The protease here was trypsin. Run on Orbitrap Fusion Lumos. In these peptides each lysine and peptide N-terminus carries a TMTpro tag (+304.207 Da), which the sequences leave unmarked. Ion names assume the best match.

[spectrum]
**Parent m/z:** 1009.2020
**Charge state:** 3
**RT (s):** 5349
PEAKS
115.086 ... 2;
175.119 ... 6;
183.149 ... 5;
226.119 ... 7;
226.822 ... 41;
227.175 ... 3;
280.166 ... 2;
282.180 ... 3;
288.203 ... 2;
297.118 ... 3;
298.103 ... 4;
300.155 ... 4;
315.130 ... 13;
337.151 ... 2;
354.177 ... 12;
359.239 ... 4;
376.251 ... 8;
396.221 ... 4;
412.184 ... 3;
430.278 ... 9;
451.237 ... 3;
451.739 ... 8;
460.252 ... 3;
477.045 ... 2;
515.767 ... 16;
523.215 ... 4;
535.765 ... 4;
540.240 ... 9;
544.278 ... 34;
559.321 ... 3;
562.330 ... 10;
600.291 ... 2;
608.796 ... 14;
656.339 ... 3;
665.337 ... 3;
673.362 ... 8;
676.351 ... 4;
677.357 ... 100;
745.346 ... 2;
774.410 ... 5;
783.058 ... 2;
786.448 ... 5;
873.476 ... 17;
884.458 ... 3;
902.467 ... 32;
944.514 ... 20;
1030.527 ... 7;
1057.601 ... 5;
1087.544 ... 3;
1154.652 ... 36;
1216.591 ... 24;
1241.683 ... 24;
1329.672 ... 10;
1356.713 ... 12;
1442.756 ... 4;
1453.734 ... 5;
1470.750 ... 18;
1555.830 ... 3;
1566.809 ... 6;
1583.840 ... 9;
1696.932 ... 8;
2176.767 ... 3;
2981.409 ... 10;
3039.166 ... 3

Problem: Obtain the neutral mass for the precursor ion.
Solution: Take the m/z, subtract 1.00728, multiply what remains by 3, and you get 3024.584 Da.

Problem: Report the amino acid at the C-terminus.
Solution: Arginine (R).

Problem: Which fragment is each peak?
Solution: 677.357 -> b(3) | 1154.652 -> y(11) | 902.467 -> b(5) | 1216.591 -> b(8) | 1241.683 -> y(12) | 944.514 -> y(9) | 1470.750 -> y(14) | 873.476 -> y(8) | 315.130 -> internal QGE | 354.177 -> internal PQQ | 1356.713 -> y(13) | 562.330 -> b(2) | 1329.672 -> b(9) | 430.278 -> y(4) | 1583.840 -> y(15) | 540.240 -> internal PQQGE | 673.362 -> y(6) | 376.251 -> b(1) | 1696.932 -> y(16) | 226.119 -> internal PQ | 1030.527 -> b(6) | 175.119 -> y(1) | 1566.809 -> y(15)-NH3 | 1453.734 -> y(14)-NH3 | 1057.601 -> y(10) | 774.410 -> b(4) | 786.448 -> y(7) | 359.239 -> y(3) | 1442.756 -> b(10) | 300.155 -> internal GEI | 1087.544 -> b(7) | 559.321 -> y(5) | 227.175 -> internal IL | 884.458 -> b(5)-H2O | 297.118 -> internal QGE-H2O | 282.180 -> internal PIA | 1555.830 -> b(11) | 656.339 -> y(6)-NH3 | 288.203 -> y(2) | 280.166 -> y(5)^2+

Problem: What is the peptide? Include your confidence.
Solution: AWDPQQGEILLNDSPIASLNEAALR - 99%

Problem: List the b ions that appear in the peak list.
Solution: b1, b2, b3, b4, b5, b6, b7, b8, b9, b10 and b11.

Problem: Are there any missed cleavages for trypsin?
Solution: Missed cleavages: none.

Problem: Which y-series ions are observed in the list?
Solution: y1, y2, y3, y4, y5, y6, y7, y8, y9, y10, y11, y12, y13, y14, y15 and y16.

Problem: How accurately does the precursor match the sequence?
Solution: Error in ppm: 0.0 (calculated m/z 1009.2020).